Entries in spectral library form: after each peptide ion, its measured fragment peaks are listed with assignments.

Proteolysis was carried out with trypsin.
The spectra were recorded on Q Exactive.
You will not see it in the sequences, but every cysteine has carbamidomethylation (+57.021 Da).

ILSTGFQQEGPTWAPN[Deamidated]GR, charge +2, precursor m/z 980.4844
178.053 77
199.181 238 a2
210.027 258
227.176 219 b2
232.142 507 y2
314.210 68 b3
444.222 999 y4
515.260 843 y5
701.344 88 y6
899.434 378 y8
956.458 659 y9
957.476 213
1085.513 454 y10
1213.563 469 y11
1214.598 101
1324.597 200 y12-NH3
1341.621 109 y12
1545.730 177 y14
1546.712 208
1733.780 76 y16
1734.784 215
P(correct): 0.99